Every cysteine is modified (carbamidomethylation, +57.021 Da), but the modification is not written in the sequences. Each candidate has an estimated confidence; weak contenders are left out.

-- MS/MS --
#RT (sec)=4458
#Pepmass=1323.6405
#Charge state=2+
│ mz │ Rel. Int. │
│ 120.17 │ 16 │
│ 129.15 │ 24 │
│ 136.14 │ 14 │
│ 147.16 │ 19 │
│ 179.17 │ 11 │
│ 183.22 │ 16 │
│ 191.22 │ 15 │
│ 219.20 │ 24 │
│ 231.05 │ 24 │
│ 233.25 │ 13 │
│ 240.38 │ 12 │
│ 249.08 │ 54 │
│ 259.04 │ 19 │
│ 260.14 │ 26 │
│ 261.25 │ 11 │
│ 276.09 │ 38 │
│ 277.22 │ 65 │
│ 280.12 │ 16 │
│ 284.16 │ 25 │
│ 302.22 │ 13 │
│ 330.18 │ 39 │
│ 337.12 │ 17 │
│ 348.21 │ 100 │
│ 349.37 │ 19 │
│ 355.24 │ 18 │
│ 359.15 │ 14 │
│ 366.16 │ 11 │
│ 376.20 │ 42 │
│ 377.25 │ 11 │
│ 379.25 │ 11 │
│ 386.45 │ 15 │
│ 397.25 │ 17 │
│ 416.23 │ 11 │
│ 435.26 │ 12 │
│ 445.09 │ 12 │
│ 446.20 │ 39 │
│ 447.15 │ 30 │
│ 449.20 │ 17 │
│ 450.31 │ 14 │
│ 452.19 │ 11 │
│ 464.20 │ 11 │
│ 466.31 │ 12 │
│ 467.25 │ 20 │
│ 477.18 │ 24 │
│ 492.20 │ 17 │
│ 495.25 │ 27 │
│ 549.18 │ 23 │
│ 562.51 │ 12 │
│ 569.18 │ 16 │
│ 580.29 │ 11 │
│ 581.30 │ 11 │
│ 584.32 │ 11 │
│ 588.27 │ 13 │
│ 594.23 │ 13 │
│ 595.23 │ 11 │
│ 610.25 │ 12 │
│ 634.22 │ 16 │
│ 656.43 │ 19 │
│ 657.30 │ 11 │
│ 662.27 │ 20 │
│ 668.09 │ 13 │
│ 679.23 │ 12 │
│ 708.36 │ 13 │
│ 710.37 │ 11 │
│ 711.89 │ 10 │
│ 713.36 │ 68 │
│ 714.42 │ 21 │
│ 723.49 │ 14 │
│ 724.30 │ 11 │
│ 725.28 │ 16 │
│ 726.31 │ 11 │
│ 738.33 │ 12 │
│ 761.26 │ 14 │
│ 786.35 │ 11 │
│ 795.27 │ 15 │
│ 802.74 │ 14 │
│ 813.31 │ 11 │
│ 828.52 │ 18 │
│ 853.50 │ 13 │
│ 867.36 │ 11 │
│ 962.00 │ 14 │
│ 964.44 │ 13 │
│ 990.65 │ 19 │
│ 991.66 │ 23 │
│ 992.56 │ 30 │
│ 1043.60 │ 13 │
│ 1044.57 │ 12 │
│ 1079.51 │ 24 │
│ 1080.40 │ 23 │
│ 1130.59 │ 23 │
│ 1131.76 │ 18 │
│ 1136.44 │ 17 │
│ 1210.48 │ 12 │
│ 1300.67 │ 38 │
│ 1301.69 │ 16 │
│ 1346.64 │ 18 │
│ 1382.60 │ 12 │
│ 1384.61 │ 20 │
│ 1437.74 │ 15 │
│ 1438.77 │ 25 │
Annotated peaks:
348.21,b3+
713.36,y7+
277.22,b2+
249.08,a2+
330.18,b3-H2O+
446.20,y4+
1300.67,y13+
495.25,b4+
260.14,y2+
477.18,b4-H2O+
129.15,y1-H2O+
1130.59,y11+
714.42,y7+ isotope
1384.61,b13-H2O+
467.25,a4+
656.43,y6+
147.16,y1+
259.04,b2-H2O+
1131.76,y11+ isotope
828.52,y8+
1301.69,y13+ isotope
120.17,immonium F
1437.74,y14+
723.49,b6+
359.15,y3+
962.00,y19++
1043.60,y10+
580.29,a5+
657.30,y6+ isotope
Best hit: EFAFIDMPDAAHGISSQDGPLSVLK with an M+1 precursor
Match probability: 70%
Could also be: EFAFIDMPDAAHGISSQ[+0.9840]DGPLSVLK, probability 10%
Deamidation and a 13C precursor both add about 1 Da.
Neutral mass: 2645.266 Da (M+1 peak)

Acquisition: Organism(s): Homo sapiens. Recorded for this sample: run type: fraction series; strain: HCCLM3; material: cultured cells; health: hepatocellular carcinoma; medium: DMEM with 10% fetal bovine serum; extract: whole-cell lysate tryptic peptides, high-pH reversed-phase fractionated; fraction: 6. enzyme=trypsin. Fragmentation: HCD; instrument: Q Exactive HF. Fragment tolerance: 0.5 m/z.